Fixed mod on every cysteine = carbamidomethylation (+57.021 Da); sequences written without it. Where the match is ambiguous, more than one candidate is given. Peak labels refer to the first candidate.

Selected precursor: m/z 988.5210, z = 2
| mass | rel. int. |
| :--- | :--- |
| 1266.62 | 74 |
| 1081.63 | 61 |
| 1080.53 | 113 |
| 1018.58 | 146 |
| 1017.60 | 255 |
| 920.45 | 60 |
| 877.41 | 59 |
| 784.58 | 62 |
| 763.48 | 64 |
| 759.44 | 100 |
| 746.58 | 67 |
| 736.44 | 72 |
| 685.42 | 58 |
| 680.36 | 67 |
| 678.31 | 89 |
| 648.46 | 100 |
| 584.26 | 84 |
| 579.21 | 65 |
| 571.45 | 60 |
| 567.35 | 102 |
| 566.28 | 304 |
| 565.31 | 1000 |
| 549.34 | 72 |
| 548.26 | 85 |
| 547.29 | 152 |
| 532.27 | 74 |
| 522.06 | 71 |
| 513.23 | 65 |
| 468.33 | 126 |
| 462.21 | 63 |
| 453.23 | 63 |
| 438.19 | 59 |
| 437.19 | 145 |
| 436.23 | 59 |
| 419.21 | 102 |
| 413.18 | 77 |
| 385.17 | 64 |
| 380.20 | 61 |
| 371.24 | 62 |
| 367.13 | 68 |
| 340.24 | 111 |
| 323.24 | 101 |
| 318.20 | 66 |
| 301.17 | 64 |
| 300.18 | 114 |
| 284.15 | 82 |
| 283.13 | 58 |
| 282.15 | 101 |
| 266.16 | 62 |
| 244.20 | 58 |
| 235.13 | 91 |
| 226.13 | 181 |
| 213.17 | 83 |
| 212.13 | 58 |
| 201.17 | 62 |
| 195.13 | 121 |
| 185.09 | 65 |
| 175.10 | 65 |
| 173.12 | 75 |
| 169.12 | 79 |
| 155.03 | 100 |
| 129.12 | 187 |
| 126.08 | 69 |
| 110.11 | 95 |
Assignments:
565.31: y5
566.28: y5 iso1
1017.60: y9
129.12: y1-H2O
547.29: y5-H2O
1018.58: y9 iso1
468.33: y4
300.18: b3-H2O
110.11: imm(H)
678.31: y6
213.17: b2-H2O
284.15: y2
413.18: b4-H2O
532.27: a5
680.36: y13 2+
318.20: b3
371.24: y3
266.16: y2-H2O
920.45: y8
Sequence: ETSLEGATAVPLEIPPSHK
Certainty: 0.99
Mods: none
Formula: C87H142N22O30
Theoretical neutral mass: 1975.0262 Da
Mass error: +0.6 ppm
Backbone bonds with an ion: 9 of 18
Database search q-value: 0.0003
Measured neutral mass: 1975.027 Da
Order not shown by the fragments: E1-S3, L4-G6, A7-V10, L12-E13, H18-K19

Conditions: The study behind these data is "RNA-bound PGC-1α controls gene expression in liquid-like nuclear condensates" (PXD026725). Taxonomy: Mus musculus. Digestion was done with trypsin. Fragment m/z values are accurate only to about 0.5.